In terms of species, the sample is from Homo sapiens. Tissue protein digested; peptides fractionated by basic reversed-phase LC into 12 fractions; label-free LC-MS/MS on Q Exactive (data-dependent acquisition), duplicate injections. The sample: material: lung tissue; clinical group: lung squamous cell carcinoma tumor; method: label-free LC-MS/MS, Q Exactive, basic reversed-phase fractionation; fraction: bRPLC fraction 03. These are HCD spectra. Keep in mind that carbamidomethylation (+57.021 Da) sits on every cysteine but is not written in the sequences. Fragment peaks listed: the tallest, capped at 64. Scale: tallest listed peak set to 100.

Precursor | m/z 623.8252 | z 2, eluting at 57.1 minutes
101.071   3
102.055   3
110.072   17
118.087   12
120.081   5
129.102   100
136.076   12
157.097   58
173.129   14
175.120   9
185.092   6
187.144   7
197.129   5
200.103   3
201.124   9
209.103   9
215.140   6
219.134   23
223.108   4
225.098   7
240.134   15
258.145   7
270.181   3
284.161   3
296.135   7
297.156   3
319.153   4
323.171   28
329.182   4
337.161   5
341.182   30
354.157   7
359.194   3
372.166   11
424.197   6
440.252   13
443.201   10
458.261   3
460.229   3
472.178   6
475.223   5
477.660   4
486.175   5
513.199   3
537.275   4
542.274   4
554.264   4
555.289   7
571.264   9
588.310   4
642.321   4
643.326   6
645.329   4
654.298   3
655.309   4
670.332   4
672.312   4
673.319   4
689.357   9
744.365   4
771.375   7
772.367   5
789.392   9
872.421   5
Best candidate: [+43.0058]-ITTVFSHAQTV (high, 99%)
Mods: carbamylation on the N-terminus
Precursor mass error: +0.4 ppm
Backbone bonds with an ion: 8 of 10
Precursor neutral mass: 1245.636 Da
Fragment matches:
a1: 129.10
b1: 157.10
b3-H2O: 341.18
y2: 219.13
immonium H: 110.07
b2-H2O: 240.13
b4-H2O: 440.25
y1: 118.09
internal FSH: 372.17
internal FSHA: 443.20
internal HA: 209.10
y2-H2O: 201.12
y7: 789.39
y5: 555.29
internal SHA: 296.14
internal SH: 225.10
b2: 258.15
y7-H2O: 771.38
internal FSH-H2O: 354.16
internal SHAQ: 424.20
internal HAQ: 337.16
y7-NH3: 772.37
immonium F: 120.08
y6: 642.32
y5-H2O: 537.28
y3-H2O: 329.18
b4: 458.26
immonium Q: 101.07
b3: 359.19
internal AQ: 200.10